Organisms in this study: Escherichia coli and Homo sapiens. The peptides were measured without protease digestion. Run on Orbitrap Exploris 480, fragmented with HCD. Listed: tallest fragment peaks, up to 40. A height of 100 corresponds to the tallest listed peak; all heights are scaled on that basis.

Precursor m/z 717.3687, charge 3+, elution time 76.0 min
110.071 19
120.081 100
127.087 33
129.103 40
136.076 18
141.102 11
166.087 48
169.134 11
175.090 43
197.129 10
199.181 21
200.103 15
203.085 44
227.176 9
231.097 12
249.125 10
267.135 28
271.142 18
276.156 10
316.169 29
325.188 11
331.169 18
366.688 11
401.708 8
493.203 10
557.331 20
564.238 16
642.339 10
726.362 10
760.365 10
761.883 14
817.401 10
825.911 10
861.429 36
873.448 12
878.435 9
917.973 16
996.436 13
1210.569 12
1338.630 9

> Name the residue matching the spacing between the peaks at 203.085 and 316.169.
The gap comes to 113.084. The residue that fits is leucine or isoleucine (L/I), residue mass 113.084.

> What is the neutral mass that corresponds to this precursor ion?
M = (m/z − 1.00728) × 3 = 2149.084 Da.

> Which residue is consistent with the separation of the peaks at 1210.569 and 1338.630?
The interval measures 128.061 and matches glutamine (Q), residue mass 128.059.

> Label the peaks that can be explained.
{"b2+": 203.09, "a2+": 175.09, "y1-H2O+": 129.10, "y15++": 861.43, "b3+": 316.17, "internal-AQA": 271.14, "Imm-Y": 136.08, "y16++": 917.97, "y13++": 761.88, "y8+": 996.44, "y10+": 1210.57, "y2+": 276.16, "y14-NH3++": 817.40, "y12++": 726.36, "y14++": 825.91, "y11+": 1338.63}

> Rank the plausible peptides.
  AMLIAQALQTINYGRDDEK (0.99)

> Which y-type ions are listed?
y2, y8, y10, y11, y12, y13, y14, y15 and y16.

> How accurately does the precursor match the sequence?
Theory gives m/z 717.3685; the error is then +0.2 ppm.